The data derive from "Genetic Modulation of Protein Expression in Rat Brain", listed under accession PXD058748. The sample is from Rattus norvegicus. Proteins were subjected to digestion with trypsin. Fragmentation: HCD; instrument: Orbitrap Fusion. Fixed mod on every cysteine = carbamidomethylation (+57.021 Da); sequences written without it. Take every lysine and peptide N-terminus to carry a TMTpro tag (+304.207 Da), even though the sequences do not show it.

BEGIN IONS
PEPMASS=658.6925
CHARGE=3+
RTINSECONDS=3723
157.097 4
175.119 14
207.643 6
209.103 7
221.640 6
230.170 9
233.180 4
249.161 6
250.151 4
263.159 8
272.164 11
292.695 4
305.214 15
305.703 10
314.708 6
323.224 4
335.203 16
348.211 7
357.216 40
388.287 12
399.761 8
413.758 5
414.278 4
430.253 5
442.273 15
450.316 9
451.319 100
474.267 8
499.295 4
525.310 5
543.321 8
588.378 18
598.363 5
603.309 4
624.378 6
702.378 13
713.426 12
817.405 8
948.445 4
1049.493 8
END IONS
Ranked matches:
  HTLGLVTMDVELADR: 0.99
Modifications: only the fixed ones
Monoisotopic mass: 1973.0577 Da
Mass error: -1.0 ppm
Explained intensity: 44%
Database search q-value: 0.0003
Measured neutral mass: 1973.056 Da
Stretches of unproven order: L3-G4, L12-D14
Fragment matches: 175.119 (y1), 221.640 (b1^2), 263.159 (b2-H2O^2), 272.164 (b2^2), 305.214 (cleaved tag), 348.211 (b4-H2O^2), 357.216 (b4^2), 413.758 (b5^2), 414.278 (a1), 442.273 (b1), 474.267 (y4), 525.310 (b2-H2O), 543.321 (b2), 603.309 (y5), 702.378 (y6), 713.426 (b4), 817.405 (y7), 948.445 (y8), 1049.493 (y9)